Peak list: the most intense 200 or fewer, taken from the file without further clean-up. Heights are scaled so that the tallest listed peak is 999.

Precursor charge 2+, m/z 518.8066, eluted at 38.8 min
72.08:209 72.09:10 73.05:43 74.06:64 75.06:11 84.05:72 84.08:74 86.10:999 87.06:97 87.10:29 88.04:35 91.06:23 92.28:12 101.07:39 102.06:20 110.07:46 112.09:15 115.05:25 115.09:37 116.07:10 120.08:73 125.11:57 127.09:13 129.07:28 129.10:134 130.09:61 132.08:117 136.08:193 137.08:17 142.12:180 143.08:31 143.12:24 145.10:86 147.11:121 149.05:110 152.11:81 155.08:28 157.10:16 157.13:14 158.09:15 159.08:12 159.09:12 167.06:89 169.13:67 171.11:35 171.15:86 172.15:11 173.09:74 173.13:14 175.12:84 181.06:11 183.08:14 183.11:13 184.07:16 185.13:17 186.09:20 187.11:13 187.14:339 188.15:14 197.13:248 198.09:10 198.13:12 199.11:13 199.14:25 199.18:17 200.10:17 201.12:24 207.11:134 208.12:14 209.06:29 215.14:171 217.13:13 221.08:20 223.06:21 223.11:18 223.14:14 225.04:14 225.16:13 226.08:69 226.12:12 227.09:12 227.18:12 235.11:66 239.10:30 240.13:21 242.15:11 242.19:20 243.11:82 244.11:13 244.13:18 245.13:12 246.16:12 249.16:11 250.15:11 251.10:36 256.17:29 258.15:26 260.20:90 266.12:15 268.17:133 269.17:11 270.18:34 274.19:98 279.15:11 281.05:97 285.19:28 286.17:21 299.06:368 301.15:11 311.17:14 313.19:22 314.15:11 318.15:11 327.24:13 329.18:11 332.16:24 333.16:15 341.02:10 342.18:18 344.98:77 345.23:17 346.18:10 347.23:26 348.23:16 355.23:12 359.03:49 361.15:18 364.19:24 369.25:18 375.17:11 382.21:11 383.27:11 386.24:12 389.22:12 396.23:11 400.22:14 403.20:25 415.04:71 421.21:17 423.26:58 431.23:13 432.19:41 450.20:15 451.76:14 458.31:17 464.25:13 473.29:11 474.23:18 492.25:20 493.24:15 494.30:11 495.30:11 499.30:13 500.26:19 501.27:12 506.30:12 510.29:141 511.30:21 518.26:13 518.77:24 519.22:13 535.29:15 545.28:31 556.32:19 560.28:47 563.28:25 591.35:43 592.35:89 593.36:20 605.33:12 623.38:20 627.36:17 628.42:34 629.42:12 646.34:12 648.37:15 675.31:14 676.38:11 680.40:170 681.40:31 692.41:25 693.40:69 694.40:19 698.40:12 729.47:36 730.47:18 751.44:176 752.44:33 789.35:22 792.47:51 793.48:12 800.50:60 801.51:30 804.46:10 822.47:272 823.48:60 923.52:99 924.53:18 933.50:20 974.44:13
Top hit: LTAAGISYLK (99%)
Mods: none | Formula: C48H81N11O14 | Monoisotopic mass: 1035.5964 Da | Mass error: +2.1 ppm | Explained intensity: 49% | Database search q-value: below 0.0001 | Organism: Gibberella zeae | Neutral mass: 1035.599 Da | Order not shown by the fragments: none
Matched peaks: [(147.11, "y1"), (260.20, "y2"), (423.26, "y3"), (510.29, "y4"), (623.38, "y5"), (680.40, "y6"), (751.44, "y7"), (822.47, "y8"), (923.52, "y9"), (215.14, "b2"), (286.17, "b3"), (129.10, "y1-H2O"), (130.09, "y1-NH3"), (242.19, "y2-H2O"), (804.46, "y8-H2O"), (197.13, "b2-H2O"), (268.17, "b3-H2O"), (396.23, "b5-H2O"), (187.14, "a2"), (101.07, "int AG-CO"), (115.09, "int AA-CO"), (129.07, "int AG"), (143.08, "int AA"), (143.12, "int GI-CO"), (145.10, "int TA-CO"), (155.08, "int TA-H2O"), (171.11, "int GI"), (173.09, "int TA"), (173.13, "int IS-CO"), (183.11, "int IS-H2O"), (200.10, "int AAG"), (201.12, "int IS"), (223.11, "int SY-CO"), (226.12, "int TAA-H2O"), (240.13, "int GIS-H2O"), (242.15, "int AGI"), (244.13, "int TAA"), (251.10, "int SY"), (258.15, "int GIS"), (301.15, "int TAAG"), (313.19, "int AAGI"), (329.18, "int AGIS"), (346.18, "int ISY-H2O"), (364.19, "int ISY"), (421.21, "int GISY"), (74.06, "imm(T)"), (84.08, "imm(K-NH3)"), (86.10, "imm(L/I)"), (136.08, "imm(Y)"), (87.10, "imm(L/I) M+1"), (137.08, "imm(Y) M+1"), (188.15, "a2 M+1"), (198.13, "b2-H2O M+1"), (269.17, "b3-H2O M+1"), (511.30, "y4 M+1"), (681.40, "y6 M+1"), (752.44, "y7 M+1"), (823.48, "y8 M+1"), (924.53, "y9 M+1")]

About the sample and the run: The sample analysed here came from Fusarium graminearum. The study characterises heat shock-induced stress granule-like structures in the wheat pathogen Fusarium graminearum, using purification followed by RNA-seq and proteomics. Proteins in the stress granule-enriched fraction were compared with whole-cell lysate under heat shock to find putative stress granule components, such as the mRNA export factor FgYra1. Experimental condition: extract: stress granule-enriched fraction. Digestion protease: trypsin. Tandem mass spectra were obtained on Q Exactive.